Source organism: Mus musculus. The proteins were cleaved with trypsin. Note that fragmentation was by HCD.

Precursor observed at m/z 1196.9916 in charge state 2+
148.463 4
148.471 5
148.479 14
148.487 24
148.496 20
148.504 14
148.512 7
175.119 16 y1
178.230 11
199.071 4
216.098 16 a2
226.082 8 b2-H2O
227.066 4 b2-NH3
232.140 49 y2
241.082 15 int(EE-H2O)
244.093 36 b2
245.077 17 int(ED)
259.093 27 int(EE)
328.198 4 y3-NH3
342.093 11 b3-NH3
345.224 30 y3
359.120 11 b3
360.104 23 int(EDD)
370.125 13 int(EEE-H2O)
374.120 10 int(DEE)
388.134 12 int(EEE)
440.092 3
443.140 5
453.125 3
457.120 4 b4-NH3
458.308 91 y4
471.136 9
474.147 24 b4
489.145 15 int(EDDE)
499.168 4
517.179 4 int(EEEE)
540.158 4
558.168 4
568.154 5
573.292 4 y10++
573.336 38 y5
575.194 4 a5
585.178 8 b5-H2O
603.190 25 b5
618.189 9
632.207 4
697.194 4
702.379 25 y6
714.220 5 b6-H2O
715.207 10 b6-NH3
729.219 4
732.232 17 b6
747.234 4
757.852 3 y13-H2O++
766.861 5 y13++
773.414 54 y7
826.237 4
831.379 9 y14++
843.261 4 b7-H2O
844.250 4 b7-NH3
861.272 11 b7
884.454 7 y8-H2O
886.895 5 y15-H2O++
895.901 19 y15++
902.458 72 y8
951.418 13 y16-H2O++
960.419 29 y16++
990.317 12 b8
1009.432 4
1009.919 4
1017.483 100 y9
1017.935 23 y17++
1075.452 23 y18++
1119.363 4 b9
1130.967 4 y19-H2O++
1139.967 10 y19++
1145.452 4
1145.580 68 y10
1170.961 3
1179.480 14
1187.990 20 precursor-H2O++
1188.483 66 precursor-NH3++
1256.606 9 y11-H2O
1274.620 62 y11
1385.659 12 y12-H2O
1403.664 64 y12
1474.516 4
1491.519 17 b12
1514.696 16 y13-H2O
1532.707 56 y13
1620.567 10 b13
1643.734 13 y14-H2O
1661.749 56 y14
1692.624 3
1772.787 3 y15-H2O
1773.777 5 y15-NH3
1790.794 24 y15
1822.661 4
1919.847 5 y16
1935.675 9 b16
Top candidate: NEDDEEEEEEKDEAEDLLGR
Posterior probability: 99%
Chemical formula: C94H145N25O48; Backbone bonds with an ion: 19 of 19; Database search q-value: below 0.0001